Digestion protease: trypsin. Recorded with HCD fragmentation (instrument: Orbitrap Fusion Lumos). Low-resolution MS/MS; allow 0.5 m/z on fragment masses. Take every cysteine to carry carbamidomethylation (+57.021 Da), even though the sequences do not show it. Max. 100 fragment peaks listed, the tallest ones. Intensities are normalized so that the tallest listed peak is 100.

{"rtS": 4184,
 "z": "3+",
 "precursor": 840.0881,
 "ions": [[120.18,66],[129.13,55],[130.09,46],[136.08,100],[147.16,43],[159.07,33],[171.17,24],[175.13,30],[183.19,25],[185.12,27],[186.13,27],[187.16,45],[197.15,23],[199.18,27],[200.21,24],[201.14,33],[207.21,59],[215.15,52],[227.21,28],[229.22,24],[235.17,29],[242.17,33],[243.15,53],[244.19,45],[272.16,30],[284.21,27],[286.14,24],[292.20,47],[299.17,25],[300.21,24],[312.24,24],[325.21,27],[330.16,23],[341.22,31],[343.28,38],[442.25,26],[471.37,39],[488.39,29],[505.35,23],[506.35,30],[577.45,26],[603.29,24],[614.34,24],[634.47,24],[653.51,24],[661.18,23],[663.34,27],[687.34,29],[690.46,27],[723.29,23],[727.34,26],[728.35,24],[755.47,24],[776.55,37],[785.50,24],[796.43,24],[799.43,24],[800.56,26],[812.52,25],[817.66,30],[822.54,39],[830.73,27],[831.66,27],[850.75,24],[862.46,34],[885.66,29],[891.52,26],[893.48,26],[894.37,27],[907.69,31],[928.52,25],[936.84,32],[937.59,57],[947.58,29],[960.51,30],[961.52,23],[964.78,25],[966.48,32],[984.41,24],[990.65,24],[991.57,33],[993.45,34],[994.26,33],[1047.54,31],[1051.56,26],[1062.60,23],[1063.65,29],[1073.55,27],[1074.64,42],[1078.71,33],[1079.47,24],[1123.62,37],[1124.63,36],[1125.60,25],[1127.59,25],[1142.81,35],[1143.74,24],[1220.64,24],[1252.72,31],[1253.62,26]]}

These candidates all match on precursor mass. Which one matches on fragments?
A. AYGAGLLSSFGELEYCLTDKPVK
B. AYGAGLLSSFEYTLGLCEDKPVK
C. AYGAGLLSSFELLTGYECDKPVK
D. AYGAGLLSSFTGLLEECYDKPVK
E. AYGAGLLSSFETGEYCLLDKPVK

A (AYGAGLLSSFGELEYCLTDKPVK). Matches among the b and y ions: 16 for A, 11 for B, 11 for C, 12 for D and 13 for E.

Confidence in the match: 99%
Interpreted peaks: 147.16 y1 +K; 343.28 y3 +PV; 471.37 y4 +K; 687.34 y6 +TD; 800.56 y7 +L; 960.51 y8 +C; 1123.62 y9 +Y; 1252.72 y10 +E; 776.55 y13++ +GEL; 893.48 y15++ +SF; 936.84 y16++ +S; 993.45 y17++ +L; 1078.71 y19++ +GL; 1142.81 y21++ +GA; 235.17 b2 +AY; 292.20 b3 +G; 577.45 b12++; 129.13 y1-H2O; 229.22 y2-NH3; 907.69 b17-H2O++; 207.21 a2; 505.35 a6; 120.18 immonium F; 136.08 immonium Y; 961.52 y8 13C; 1253.62 y10 13C